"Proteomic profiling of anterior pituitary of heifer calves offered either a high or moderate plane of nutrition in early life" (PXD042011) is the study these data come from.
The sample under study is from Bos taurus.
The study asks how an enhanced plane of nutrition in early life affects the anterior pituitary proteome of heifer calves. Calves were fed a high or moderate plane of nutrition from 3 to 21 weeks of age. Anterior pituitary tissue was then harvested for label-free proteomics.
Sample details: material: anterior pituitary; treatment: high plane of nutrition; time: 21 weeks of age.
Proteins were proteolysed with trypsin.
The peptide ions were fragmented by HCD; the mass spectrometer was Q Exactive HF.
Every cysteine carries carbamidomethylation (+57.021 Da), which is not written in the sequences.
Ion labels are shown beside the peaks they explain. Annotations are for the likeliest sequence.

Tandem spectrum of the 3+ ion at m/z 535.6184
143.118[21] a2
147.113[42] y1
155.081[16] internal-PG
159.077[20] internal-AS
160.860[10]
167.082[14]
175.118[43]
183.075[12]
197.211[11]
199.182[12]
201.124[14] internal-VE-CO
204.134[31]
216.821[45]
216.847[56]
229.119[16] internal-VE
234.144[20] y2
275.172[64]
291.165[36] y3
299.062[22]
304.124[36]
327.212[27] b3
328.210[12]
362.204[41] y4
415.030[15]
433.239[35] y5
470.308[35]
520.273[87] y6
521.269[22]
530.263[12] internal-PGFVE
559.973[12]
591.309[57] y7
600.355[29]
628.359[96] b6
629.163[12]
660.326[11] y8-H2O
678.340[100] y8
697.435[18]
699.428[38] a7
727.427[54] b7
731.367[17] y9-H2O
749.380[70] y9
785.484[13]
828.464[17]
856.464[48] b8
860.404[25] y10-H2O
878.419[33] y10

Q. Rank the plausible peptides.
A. GLRPGFVEASASAAGSK 99%

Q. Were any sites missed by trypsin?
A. Zero missed sites.

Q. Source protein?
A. p125 (XPC, E1BDJ1), residues 482 to 498.